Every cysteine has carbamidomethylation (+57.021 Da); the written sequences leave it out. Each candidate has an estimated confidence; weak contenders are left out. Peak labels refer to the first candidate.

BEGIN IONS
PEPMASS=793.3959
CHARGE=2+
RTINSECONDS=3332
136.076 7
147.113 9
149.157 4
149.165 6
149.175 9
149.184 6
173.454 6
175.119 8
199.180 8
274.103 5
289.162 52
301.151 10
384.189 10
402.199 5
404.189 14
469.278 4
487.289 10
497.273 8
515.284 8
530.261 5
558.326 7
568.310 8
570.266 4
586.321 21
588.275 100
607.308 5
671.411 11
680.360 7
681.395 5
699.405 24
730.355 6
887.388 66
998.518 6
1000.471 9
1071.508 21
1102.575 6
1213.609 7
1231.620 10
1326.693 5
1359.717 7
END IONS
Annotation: 175.119 = y1; 289.162 = y3; 404.189 = y4; 588.275 = y6; 887.388 = y9; 1000.471 = y10; 1071.508 = y11; 301.151 = b3; 402.199 = b4; 515.284 = b5; 586.321 = b6; 699.405 = b7; 998.518 = b10; 570.266 = y6-H2O; 384.189 = b4-H2O; 497.273 = b5-H2O; 568.310 = b6-H2O; 681.395 = b7-H2O; 487.289 = a5; 558.326 = a6; 671.411 = a7; 274.103 = int GDT
Rank 1: KGDTIAIPSDPSN(deam)GGR
Confidence: 0.99
Alternatives: n/a
Formula: C65H108N20O26 | Error: +1.8 ppm | Matched intensity: 78% | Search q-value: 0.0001 | Protein match: NLPA lipoprotein (metQ, D5RAR6) | Protein positions: 120-135 | Species: Fusobacterium nucleatum | Observed mass: 1584.777 Da | Order not shown by the fragments: K1-D3, P8-D10, P11-S12

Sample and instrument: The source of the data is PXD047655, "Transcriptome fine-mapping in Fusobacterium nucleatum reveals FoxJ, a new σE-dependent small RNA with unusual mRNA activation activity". The sample was taken from Fusobacterium nucleatum subsp. nucleatum ATCC 23726. The protein sample was treated with trypsin for digestion. The mass spectrometer used was Orbitrap Fusion, with HCD as the fragmentation method.